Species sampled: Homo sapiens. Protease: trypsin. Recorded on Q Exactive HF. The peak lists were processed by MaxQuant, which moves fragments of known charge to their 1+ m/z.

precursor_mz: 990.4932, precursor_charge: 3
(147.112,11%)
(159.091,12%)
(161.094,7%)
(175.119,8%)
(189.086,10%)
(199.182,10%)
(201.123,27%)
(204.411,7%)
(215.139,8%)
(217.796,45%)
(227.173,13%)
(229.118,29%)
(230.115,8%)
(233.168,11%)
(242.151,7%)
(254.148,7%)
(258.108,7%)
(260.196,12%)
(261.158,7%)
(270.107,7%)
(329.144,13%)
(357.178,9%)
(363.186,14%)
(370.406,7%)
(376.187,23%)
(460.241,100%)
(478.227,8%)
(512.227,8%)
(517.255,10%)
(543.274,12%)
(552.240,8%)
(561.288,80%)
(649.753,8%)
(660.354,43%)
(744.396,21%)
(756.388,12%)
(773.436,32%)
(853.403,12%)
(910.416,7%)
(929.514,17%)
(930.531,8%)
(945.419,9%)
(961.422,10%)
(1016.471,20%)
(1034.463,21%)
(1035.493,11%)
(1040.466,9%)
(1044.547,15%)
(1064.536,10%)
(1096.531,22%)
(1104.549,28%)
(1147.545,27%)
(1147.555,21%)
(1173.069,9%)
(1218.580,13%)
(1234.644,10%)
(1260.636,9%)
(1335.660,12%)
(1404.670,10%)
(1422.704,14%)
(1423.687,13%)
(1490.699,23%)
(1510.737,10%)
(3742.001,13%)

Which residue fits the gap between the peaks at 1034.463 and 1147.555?
Between the peaks lies a gap of 113.092, matching leucine or isoleucine (L/I), for which the residue mass is 113.084.

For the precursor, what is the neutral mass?
Evaluating 3 × (m/z − 1.00728) gives 2968.458 Da.

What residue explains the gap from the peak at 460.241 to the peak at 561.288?
That is a gap of 101.047, so it matches threonine (T) (residue mass 101.048).

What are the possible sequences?
1. ILGQEGDASYLASEISTW[Trp->Kynurenin]DGVIVTPSEK (highly likely)

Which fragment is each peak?
147.112 is y1+ | 159.091 is Imm-W | 189.086 is int ST | 199.182 is a2+ | 201.123 is int IS | 227.173 is b2+ | 258.108 is int QE | 363.186 is y3+ | 460.241 is y4+ | 543.274 is y5-H2O+ | 561.288 is y5+ | 660.354 is y6+ | 773.436 is y7+ | 853.403 is b9-H2O+ | 929.514 is y9+ | 1016.471 is b10-H2O+ | 1034.463 is b10+ | 1044.547 is y10+ | 1147.555 is b11+ | 1218.580 is b12+ | 1234.644 is y11+ | 1335.660 is y12+ | 1404.670 is y13-H2O+ | 1422.704 is y13+

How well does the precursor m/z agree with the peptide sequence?
Theoretical m/z = 990.4924, thus error = +0.8 ppm.

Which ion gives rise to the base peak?
The annotation at m/z 460.241 is y4+, which stands for the last 4 residues (PSEK), charge 1+.

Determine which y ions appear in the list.
y1, y3, y4, y5, y6, y7, y9, y10, y11, y12 and y13.